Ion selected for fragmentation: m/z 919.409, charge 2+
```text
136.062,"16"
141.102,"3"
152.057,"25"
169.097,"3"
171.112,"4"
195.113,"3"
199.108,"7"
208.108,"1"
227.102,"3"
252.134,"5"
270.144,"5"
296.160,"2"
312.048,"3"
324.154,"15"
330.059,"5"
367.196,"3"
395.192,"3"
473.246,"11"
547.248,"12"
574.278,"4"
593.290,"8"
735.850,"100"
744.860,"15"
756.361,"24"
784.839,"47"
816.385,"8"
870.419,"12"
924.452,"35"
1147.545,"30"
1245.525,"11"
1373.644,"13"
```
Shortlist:
1. TPAPPEPGS[+79.9663]PAPGEGPSGR 90%
Molecular formula: C75H117N22O30P
Theoretical neutral mass: 1836.8044 Da
Intensity explained: 82%
Bonds covered: 7 of 18
Organism: Homo sapiens
Order not fixed by the main ion series: T1-P2, P5-E6, P7-S9, P10-A11, P12-E14, G15-R19
Interpreted peaks: 141.102 = internal-PA-CO | 169.097 = internal-PA | 171.112 = a2 | 195.113 = internal-PP | 199.108 = b2 | 227.102 = internal-PE | 252.134 = b3-H2O | 270.144 = b3 | 324.154 = internal-PPE | 367.196 = b4 | 395.192 = internal-APPE | 473.246 = y5 | 574.278 = y13-H3PO4++ | 593.290 = b6 | 735.850 = y16-H3PO4++ | 756.361 = y8 | 784.839 = y16++ | 816.385 = b9-H3PO4 | 870.419 = p-H3PO4++ | 924.452 = y10 | 1147.545 = y13-H3PO4 | 1245.525 = y13 | 1373.644 = y15-H3PO4

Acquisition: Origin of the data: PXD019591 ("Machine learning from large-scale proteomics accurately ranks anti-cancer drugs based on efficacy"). Biological source: Homo sapiens. Experimental condition: material: cancer cell line. The proteins had been digested by trypsin. Spectra were acquired on Q Exactive Plus.